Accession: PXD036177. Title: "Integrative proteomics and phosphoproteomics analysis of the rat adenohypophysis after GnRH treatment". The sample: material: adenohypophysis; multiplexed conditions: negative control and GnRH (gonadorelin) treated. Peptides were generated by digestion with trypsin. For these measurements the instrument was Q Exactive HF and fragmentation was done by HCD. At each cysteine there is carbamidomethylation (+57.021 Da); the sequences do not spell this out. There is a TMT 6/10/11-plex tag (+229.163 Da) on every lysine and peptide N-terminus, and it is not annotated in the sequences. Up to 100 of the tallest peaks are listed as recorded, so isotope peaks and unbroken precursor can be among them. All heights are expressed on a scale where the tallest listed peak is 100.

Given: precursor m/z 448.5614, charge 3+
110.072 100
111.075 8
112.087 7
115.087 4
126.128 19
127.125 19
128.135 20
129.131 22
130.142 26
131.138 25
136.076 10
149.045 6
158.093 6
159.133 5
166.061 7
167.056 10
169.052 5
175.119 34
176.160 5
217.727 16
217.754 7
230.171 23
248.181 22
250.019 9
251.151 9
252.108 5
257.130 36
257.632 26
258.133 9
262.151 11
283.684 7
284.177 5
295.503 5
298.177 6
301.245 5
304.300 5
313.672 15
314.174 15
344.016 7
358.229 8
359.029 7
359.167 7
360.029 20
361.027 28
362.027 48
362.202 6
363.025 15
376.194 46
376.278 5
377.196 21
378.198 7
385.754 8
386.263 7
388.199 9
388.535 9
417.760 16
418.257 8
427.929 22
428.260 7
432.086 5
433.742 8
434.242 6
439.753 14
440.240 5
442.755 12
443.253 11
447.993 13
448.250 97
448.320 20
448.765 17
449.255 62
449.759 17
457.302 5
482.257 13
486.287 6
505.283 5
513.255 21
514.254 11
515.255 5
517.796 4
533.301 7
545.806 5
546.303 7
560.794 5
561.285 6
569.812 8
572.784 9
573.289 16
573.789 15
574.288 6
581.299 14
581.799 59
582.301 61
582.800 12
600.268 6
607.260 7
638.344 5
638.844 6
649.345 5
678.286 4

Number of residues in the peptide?
10 residues in total.

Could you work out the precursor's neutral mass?
By the relation M = (m/z − 1.00728) × 3, M is 1342.662 Da.

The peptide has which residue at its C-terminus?
That is arginine (R).

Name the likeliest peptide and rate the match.
HDLAASCQGR - almost certain, 98%

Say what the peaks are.
110.072 imm. H
111.075 imm. H isotope
112.087 imm. R-NH3
126.128 tag reporter
127.125 tag reporter
128.135 tag reporter
129.131 tag reporter
130.142 tag reporter
131.138 tag reporter
158.093 y1-NH3
175.119 y1
230.171 cleaved tag
252.108 y4-NH3^2
298.177 b3^2
482.257 b2
607.260 y5

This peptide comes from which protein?
Dermatan sulfate epimerase (Dse, A0A0G2JU02), residues 604 to 613.

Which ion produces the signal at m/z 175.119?
The ion at m/z 175.119 is y1, corresponding to the last residue (R), charge 1+.

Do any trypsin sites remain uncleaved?
No missed sites.